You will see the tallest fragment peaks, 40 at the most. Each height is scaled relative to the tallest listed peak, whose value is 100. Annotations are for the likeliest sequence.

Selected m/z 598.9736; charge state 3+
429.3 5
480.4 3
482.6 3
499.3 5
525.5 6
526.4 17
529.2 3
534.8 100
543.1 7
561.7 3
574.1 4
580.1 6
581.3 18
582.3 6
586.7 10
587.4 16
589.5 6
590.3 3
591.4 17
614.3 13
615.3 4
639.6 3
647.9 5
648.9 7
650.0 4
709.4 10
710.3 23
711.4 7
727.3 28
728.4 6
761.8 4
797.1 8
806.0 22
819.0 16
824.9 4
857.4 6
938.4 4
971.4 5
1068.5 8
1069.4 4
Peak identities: y3+ +FWK = 480.4; y4+ +T = 581.3; y5+ +E = 710.3; y6+ +F = 857.4; y7+ +N = 971.4; y8+ +P = 1068.5; y8++ = 534.8; y9++ +I = 591.4; y10++ +D = 648.9; y13++ +SNL = 806.0; b5+ = 499.3; b6+ +D = 614.3; b7+ +I = 727.3; b9+ +PN = 938.4; b14++ = 824.9; b7-H2O+ = 709.4; b6+ isotope = 615.3; y5+ isotope = 711.4; b7+ isotope = 728.4; y8+ isotope = 1069.4
Plausible peptides:
1) ALSNLDIPNFETFWK	confident
Molecular formula: C85H123N19O24; Explained intensity: 68%; Order not fixed by the main ion series: A1-L2, S3-L5, F13-W14

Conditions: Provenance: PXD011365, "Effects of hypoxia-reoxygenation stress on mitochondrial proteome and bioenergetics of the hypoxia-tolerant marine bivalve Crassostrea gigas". The sample originates from Magallana gigas. The sample: material: gill mitochondria; extract: phosphoprotein-enriched mitochondrial proteins. Proteins were subjected to digestion with trypsin. How were the ions fragmented? By CID. Fragment tolerance: 0.5 m/z.